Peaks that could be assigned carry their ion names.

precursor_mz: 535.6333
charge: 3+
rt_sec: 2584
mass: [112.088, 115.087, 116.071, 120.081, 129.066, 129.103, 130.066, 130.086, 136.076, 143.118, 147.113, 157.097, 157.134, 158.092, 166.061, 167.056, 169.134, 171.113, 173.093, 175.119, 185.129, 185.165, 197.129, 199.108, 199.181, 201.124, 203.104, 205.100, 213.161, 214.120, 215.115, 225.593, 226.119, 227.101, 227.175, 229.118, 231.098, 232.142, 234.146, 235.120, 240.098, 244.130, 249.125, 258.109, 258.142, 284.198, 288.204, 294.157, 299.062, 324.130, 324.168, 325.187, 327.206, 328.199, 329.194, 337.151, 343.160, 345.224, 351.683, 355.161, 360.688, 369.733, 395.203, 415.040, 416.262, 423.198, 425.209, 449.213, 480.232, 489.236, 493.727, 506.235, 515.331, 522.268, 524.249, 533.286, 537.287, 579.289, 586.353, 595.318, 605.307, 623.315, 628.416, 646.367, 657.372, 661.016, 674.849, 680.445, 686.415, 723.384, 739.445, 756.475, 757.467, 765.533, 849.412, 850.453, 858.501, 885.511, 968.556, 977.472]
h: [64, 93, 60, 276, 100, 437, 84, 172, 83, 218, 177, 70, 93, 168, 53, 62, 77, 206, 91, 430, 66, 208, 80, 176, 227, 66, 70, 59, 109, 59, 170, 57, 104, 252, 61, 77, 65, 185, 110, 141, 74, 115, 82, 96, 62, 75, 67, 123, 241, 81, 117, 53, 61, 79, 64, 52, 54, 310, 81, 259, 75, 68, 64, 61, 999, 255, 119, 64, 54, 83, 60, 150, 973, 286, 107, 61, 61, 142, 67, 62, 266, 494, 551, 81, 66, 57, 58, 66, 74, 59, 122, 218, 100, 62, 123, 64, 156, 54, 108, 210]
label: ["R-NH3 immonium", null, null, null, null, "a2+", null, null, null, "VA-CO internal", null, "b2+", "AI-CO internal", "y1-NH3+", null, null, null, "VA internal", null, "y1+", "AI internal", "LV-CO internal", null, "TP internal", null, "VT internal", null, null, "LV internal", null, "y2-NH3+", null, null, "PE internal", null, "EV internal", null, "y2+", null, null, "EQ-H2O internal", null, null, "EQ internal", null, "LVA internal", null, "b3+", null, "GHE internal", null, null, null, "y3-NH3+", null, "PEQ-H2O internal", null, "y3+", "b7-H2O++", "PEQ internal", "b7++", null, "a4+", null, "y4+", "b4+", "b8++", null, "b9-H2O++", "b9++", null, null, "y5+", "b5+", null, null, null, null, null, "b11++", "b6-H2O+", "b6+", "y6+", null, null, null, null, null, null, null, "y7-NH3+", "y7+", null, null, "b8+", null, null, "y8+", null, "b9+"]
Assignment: VGHEVTPEQLVAIGR
Conf.: near certain, 99%
Competing matches: -
Monoisotopic mass: 1603.8682 Da
Mass error: +6.1 ppm
Matched intensity: 65%
Backbone bonds with an ion: 13 of 14
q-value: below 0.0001
Observed mass: 1603.878 Da

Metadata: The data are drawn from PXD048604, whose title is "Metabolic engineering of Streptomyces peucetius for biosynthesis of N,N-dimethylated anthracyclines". Taxonomy: Streptomyces peucetius subsp. caesius. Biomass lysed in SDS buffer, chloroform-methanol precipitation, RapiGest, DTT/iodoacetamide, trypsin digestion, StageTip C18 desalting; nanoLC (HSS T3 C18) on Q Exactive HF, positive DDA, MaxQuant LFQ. The digesting enzyme was trypsin. Spectra were acquired by HCD fragmentation; the instrument was Q Exactive HF.